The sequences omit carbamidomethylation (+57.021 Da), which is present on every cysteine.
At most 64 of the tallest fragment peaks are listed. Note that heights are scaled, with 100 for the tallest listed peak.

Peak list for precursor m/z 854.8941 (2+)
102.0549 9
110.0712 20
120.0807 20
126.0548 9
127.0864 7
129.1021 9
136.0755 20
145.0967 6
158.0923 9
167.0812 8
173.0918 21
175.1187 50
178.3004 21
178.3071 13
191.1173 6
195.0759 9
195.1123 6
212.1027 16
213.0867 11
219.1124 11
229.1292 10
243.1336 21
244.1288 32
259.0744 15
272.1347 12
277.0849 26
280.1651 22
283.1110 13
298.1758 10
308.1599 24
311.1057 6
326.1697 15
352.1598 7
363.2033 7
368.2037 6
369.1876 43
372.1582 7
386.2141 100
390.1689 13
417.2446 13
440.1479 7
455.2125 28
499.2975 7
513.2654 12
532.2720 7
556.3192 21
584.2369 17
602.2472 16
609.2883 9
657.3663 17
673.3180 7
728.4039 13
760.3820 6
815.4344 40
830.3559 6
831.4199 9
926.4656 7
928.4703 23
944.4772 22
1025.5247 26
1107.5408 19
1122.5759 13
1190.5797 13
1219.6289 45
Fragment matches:
m/z 102.0549: imm(E)
m/z 136.0755: imm(Y)
m/z 145.0967: int. AT-CO
m/z 158.0923: y1-NH3
m/z 173.0918: int. AT
m/z 175.1187: y1
m/z 195.0759: b2-H2O
m/z 212.1027: int. PN
m/z 213.0867: b2
m/z 243.1336: int. LE
m/z 259.0744: int. EM(+15.99)-H2O
m/z 272.1347: y2-NH3
m/z 277.0849: int. EM(+15.99)
m/z 283.1110: int. M(+15.99)Y-CO
m/z 298.1758: a3
m/z 308.1599: b3-H2O
m/z 311.1057: int. M(+15.99)Y
m/z 326.1697: b3
m/z 368.2037: y3-H2O
m/z 369.1876: y3-NH3
m/z 372.1582: int. LEM(+15.99)-H2O
m/z 386.2141: y3
m/z 390.1689: int. LEM(+15.99)
m/z 440.1479: int. EM(+15.99)Y
m/z 455.2125: b4
m/z 499.2975: y4
m/z 556.3192: y5
m/z 584.2369: b5-H2O
m/z 602.2472: b5
m/z 657.3663: y6
m/z 728.4039: y7
m/z 815.4344: y8
m/z 830.3559: b7-CH4SO
m/z 926.4656: y9-H2O
m/z 944.4772: y9
m/z 1107.5408: y10
m/z 1190.5797: y11-CH4SO
Likeliest peptide: (-17.03)-QTLEM(+15.99)YESATGIPNR - confident
PTMs: cyclisation to pyroglutamate on the N-terminus and oxidation on M5
Molecular formula: C72H113N19O27S
Bond coverage: 12 of 14
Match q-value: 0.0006
Observed mass: 1707.774 Da
Residues whose order the peaks leave open: Q1-T2, P13-N14

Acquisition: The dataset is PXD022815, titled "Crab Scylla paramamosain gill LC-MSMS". Taxonomy: Scylla paramamosain. Enzymatic digestion was performed using trypsin. Acquired on Orbitrap Fusion Lumos with HCD.